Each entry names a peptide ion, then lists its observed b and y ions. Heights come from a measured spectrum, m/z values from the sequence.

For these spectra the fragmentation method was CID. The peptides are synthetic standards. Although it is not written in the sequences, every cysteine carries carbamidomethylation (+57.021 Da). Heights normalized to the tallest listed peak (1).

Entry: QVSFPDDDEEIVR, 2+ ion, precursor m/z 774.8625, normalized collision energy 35
228.134 / 0.02 "b2"
274.187 / 0.02 "y2"
315.166 / 0.02 "b3"
387.271 / 0.03 "y3"
462.235 / 0.03 "b4"
516.314 / 0.03 "y4"
544.249 / 0.28 "y9++"
617.783 / 0.09 "y10++"
645.357 / 0.04 "y5"
661.299 / 0.05 "y11++"
674.314 / 0.02 "b6"
710.833 / 0.03 "y12++"
760.384 / 0.05 "y6"
875.411 / 0.05 "y7"
990.437 / 0.04 "y8"
1087.490 / 1.00 "y9"
1234.559 / 0.07 "y10"
1321.591 / 0.24 "y11"
1374.606 / 0.01 "b12"

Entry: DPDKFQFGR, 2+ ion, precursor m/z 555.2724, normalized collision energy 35
328.114 / 0.01 "b3"
379.209 / 0.01 "y3"
391.719 / 0.06 "y6++"
449.233 / 0.06 "y7++"
456.209 / 0.01 "b4"
497.759 / 1.00 "y8++"
507.267 / 0.03 "y4"
654.336 / 0.09 "y5"
782.431 / 0.03 "y6"

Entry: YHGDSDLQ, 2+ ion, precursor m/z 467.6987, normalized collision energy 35
147.076 / 0.26 "y1"
260.160 / 0.09 "y2"
301.130 / 0.02 "b2"
375.187 / 0.02 "y3"
386.167 / 0.05 "y7++"
394.664 / 0.09 "b7++"
560.210 / 0.01 "b5"
634.268 / 0.01 "y6"
675.237 / 0.15 "b6"
771.327 / 0.01 "y7"
788.321 / 1.00 "b7"

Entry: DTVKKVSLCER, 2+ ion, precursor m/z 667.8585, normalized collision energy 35
217.082 / 0.01 "b2"
304.162 / 0.02 "y2"
316.150 / 0.02 "b3"
444.245 / 0.03 "b4"
446.239 / 0.10 "y7++"
464.192 / 0.10 "y3"
510.287 / 0.37 "y8++"
559.821 / 0.19 "y9++"
572.340 / 0.13 "b5"
577.276 / 0.12 "y4"
580.803 / 0.02 "b10++"
610.345 / 0.54 "y10++"
664.308 / 0.04 "y5"
758.441 / 0.04 "b7"
763.377 / 1.00 "y6"
871.525 / 0.03 "b8"
891.472 / 1.00 "y7"
1019.567 / 0.17 "y8"
1031.555 / 0.02 "b9"
1160.598 / 0.07 "b10"

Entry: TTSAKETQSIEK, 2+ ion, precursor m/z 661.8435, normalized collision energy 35
203.103 / 0.04 "b2"
276.155 / 0.17 "y2"
290.135 / 0.01 "b3"
361.172 / 0.05 "b4"
389.239 / 0.04 "y3"
424.211 / 0.01 "b8++"
467.727 / 0.05 "b9++"
476.271 / 0.15 "y4"
481.761 / 0.14 "y8++"
489.267 / 0.06 "b5"
517.280 / 0.11 "y9++"
560.796 / 1.00 "y10++"
588.791 / 0.02 "b11++"
604.330 / 0.11 "y5"
611.320 / 0.32 "y11++"
618.309 / 0.22 "b6"
705.378 / 0.34 "y6"
719.357 / 0.05 "b7"
834.420 / 0.72 "y7"
847.416 / 0.08 "b8"
934.448 / 0.11 "b9"
962.515 / 0.36 "y8"
1033.552 / 0.16 "y9"
1047.532 / 0.21 "b10"
1120.584 / 0.33 "y10"
1176.574 / 0.25 "b11"

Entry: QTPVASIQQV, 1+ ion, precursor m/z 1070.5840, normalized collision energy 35
374.203 / 0.08 "y3"
487.287 / 0.03 "y4"
497.272 / 0.05 "b5"
574.320 / 0.09 "y5"
584.304 / 0.03 "b6"
645.357 / 0.20 "y6"
697.388 / 0.17 "b7"
825.446 / 0.17 "b8"
841.478 / 1.00 "y8"
942.525 / 0.02 "y9"
953.505 / 0.36 "b9"

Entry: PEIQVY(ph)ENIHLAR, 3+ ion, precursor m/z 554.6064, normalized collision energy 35
175.119 / 0.03 "y1"
227.103 / 0.29 "b2"
246.156 / 0.06 "y2"
248.653 / 0.08 "y4++"
305.195 / 0.03 "y5++"
340.187 / 0.15 "b3"
359.240 / 0.11 "y3"
362.217 / 0.04 "y6++"
426.738 / 0.03 "y7++"
468.245 / 0.11 "b4"
496.299 / 0.28 "y4"
548.253 / 0.36 "y8++"
567.314 / 0.10 "b5"
597.787 / 0.36 "y9++"
609.383 / 0.05 "y5"
652.290 / 0.23 "b10++"
661.816 / 0.17 "y10++"
708.832 / 0.05 "b11++"
718.358 / 1.00 "y11++"
723.426 / 0.06 "y6"
744.350 / 0.04 "b12++"
782.880 / 0.16 "y12++"
810.343 / 0.05 "b6"
852.469 / 0.03 "y7"
939.386 / 0.04 "b7"
1053.429 / 0.05 "b8"
1095.498 / 0.04 "y8"
1166.513 / 0.03 "b9"
1194.567 / 0.04 "y9"

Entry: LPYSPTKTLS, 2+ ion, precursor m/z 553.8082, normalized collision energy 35
211.144 / 0.11 "b2"
219.134 / 0.04 "y2"
275.166 / 0.02 "y5++"
320.182 / 0.02 "y3"
323.692 / 0.18 "y6++"
374.207 / 0.17 "b3"
394.221 / 0.03 "b7++"
444.745 / 0.15 "b8++"
448.277 / 0.06 "y4"
461.239 / 0.28 "b4"
497.266 / 1.00 "y9++"
501.287 / 0.43 "b9++"
646.377 / 0.56 "y6"
659.340 / 0.06 "b6"
733.409 / 0.36 "y7"
787.435 / 0.22 "b7"
888.483 / 0.14 "b8"
896.472 / 0.34 "y8"
993.525 / 0.04 "y9"
1001.567 / 0.11 "b9"

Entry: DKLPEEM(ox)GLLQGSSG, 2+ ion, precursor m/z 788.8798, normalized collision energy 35
244.129 / 0.08 "b2"
250.103 / 0.02 "y3"
307.125 / 0.08 "y4"
357.213 / 0.27 "b3"
435.183 / 0.37 "y5"
454.266 / 0.01 "b4"
548.267 / 0.39 "y6"
571.792 / 0.02 "b10++"
583.309 / 0.21 "b5"
635.821 / 0.14 "b11++"
661.352 / 0.04 "y7"
664.332 / 0.16 "b12++"
707.848 / 0.72 "b13++"
712.351 / 0.23 "b6"
718.373 / 0.24 "y8"
731.366 / 0.09 "y14++"
751.364 / 0.58 "b14++"
859.387 / 0.31 "b7"
865.408 / 0.23 "y9"
916.408 / 0.06 "b8"
994.451 / 0.24 "y10"
1029.492 / 0.63 "b9"
1123.494 / 0.03 "y11"
1142.576 / 0.90 "b10"
1220.546 / 1.00 "y12"
1270.635 / 0.75 "b11"
1327.656 / 0.12 "b12"
1333.630 / 0.34 "y13"
1414.688 / 0.03 "b13"